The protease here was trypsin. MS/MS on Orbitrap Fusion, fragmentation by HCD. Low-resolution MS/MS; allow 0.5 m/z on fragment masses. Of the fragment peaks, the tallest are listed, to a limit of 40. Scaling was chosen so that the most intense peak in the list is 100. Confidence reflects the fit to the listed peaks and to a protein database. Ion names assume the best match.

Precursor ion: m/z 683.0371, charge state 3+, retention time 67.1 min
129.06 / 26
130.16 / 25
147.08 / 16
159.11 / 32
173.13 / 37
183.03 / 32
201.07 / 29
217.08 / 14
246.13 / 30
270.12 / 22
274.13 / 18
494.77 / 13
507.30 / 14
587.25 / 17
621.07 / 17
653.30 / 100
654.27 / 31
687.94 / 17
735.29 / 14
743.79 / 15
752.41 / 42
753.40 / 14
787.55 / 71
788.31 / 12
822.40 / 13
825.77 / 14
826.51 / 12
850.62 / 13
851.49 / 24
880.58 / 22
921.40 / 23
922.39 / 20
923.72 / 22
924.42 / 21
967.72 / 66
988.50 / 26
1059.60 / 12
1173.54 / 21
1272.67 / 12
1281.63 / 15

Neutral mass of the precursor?
With 1.00728 as the proton mass, (m/z − 1.00728) × 3 = 2046.089 Da.

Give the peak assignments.
147.08 is y1 +K | 246.13 is y2 +V | 653.30 is y7 | 752.41 is y8 +V | 851.49 is y9 +V | 494.77 is y10^2 +H | 1059.60 is y11 +A | 1173.54 is y12 +N | 587.25 is y12^2 | 1272.67 is y13 +V | 743.79 is y15^2 +DV | 787.55 is y16^2 +S | 880.58 is y17^2 +W | 924.42 is y18^2 +S | 967.72 is y19^2 +S | 201.07 is b2 +IS | 129.06 is y1-H2O | 183.03 is b2-H2O | 270.12 is b3-H2O | 173.13 is a2 | 988.50 is y10 or b9 | 159.11 is immonium W | 654.27 is y7 13C | 753.40 is y8 13C

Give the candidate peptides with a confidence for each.
#1 ISSWSDVVNAHVVPGPGVVK (very strong)

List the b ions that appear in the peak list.
b2.

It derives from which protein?
Uridine 5'-monophosphate synthase (umps.L, Q640C3), residues 321 to 340.

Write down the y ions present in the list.
y1, y2, y7, y8, y9, y10, y11, y12, y13, y15, y16, y17, y18 and y19.

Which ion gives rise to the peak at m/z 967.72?
Ion y19^2 is the peak at m/z 967.72: the last 19 residues (SSWSDVVNAHVVPGPGVVK), charge 2+.